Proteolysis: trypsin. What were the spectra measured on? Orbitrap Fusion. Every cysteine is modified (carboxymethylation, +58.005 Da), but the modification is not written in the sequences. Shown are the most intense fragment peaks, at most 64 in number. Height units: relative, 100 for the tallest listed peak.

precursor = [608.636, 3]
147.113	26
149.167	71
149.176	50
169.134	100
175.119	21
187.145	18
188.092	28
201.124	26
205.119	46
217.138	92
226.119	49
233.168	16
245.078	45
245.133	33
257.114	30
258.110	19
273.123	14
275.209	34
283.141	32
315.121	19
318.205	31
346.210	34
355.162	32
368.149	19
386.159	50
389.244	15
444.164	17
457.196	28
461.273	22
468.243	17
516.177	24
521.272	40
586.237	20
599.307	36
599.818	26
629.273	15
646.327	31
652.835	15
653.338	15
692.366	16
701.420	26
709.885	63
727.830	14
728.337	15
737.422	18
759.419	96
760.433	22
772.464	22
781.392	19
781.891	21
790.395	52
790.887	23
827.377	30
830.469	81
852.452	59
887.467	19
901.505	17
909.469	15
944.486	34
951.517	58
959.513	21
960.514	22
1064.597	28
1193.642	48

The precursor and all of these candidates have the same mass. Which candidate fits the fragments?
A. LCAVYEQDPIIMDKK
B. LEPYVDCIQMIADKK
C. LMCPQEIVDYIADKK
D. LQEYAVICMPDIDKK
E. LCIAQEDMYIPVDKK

LMCPQEIVDYIADKK (C).

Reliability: very high, 99%
Fragment assignments: 217.138: a2, 709.885: y12++, 852.452: y7, 951.517: y8, 790.395: y13++, 1193.642: y10, 275.209: y2, 245.133: b2, 355.162: int PQE, 1064.597: y9, 147.113: y1, 516.177: int CPQE, 461.273: y4, 781.891: y13-H2O++ isotope, 781.392: y13-H2O++, 737.422: y6, 653.338: y11-NH3++ isotope, 652.835: y11-NH3++